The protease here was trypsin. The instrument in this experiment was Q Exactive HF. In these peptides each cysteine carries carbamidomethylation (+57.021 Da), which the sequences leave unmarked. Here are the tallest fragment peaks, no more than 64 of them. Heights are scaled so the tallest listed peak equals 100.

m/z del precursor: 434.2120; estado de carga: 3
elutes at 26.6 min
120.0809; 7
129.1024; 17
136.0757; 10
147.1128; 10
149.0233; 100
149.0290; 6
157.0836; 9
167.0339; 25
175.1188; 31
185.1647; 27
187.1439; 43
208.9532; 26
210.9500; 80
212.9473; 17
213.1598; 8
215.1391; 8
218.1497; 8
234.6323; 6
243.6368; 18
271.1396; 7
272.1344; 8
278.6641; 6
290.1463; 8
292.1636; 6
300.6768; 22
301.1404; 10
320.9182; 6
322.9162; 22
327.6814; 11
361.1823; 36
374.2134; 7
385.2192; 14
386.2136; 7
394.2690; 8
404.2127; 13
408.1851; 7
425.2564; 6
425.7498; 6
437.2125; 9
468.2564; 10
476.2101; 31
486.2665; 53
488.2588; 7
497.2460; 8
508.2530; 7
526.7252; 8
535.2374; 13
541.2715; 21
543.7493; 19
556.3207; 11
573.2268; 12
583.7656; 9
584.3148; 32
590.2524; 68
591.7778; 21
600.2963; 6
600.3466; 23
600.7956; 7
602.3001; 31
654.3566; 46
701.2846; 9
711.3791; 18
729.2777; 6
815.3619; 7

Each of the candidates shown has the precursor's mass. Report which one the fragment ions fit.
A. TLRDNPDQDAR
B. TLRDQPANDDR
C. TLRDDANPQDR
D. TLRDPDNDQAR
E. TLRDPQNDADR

Option E: TLRDPQNDADR. Matched fragment ions of the b and y series: 9 for A, 11 for B, 9 for C, 10 for D and 14 for E.

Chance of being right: 99%
Annotated peaks: y1 (175.1188) | a2 (187.1439) | b2 (215.1391) | b4-18^2 (234.6323) | b4^2 (243.6368) | y2-18 (272.1344) | y2 (290.1463) | b5^2 (292.1636) | y3 (361.1823) | internal-LRD (385.2192) | b7-18^2 (404.2127) | y7^2 (408.1851) | b4-18 (468.2564) | y4 (476.2101) | b4 (486.2665) | b9-18^2 (497.2460) | y9-17^2 (535.2374) | y9^2 (543.7493) | y5-17 (573.2268) | y5 (590.2524) | y10-17^2 (591.7778) | y10^2 (600.2963) | y10^2 iso1 (600.7956) | y6-17 (701.2846) | b6 (711.3791) | y7 (815.3619)